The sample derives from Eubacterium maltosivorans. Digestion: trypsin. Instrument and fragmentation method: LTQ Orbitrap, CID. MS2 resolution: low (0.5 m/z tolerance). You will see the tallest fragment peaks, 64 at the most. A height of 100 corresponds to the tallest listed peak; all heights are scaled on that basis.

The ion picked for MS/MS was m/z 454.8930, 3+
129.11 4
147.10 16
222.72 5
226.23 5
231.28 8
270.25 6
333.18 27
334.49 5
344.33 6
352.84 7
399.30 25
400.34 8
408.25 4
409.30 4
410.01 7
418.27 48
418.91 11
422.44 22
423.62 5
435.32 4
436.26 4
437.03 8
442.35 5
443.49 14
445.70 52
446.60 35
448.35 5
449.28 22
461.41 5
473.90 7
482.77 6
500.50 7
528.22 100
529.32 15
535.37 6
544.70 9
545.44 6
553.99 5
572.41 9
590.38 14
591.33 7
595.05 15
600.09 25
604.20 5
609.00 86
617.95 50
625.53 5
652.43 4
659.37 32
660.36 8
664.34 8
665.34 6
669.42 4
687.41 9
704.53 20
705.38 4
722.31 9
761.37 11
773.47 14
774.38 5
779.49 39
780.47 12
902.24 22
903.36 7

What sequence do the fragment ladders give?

Precursor m/z 454.8930 at 3+ works out to 1361.657 Da neutral mass.

y series, C-terminal end first, starting from the mass of water plus a proton (19.018):
y1 147.10: +128.08 = K/Q
y? 333.18: +186.08 = perhaps W, or A + D, or E + G, or S + V (order unknown)
y? 461.41: +128.23 = K/Q
y? 590.38: +128.97 = E
y? 704.53: +114.15 = N
From the final y ion to the full peptide (MH+): 658.13 = a gap, not read here

b series, N-terminal end first, starting from the mass of a proton (1.007):
b2 270.25: +269.24 = perhaps L/I + R (order unknown)
b3 399.30: +129.05 = E
b4 528.22: +128.92 = E
b5 659.37: +131.15 = M
b6 773.47: +114.10 = N

The steps fix <gap 269.24>EEMNE(K/Q)<gap 186.08>(K/Q), where a mass stands for residues that they leave open.

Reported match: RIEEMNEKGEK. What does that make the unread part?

The gap of 269.24 is RI, calculated 269.185.
The gap of 186.08 is GE, calculated 186.064.
Whole peptide: calculated 1361.661 Da, measured 1361.657.

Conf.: 99%
Ion assignments:
ion	m/z
y1+	147.10
y4++	231.28
b2+	270.25
y3+	333.18
y6++	352.84
b3+	399.30
b3+ 13C	400.34
y7++	418.27
parent-H2O+++	449.28
y4+	461.41
y8++	482.77
b4+	528.22
b4+ 13C	529.32
b9++	544.70
y5+	590.38
y5+ 13C	591.33
y10-H2O++	595.05
b10-H2O++	600.09
b10++	609.00
b5+	659.37
b5+ 13C	660.36
y6-NH3+	687.41
y6+	704.53
y6+ 13C	705.38
b6+	773.47
b6+ 13C	774.38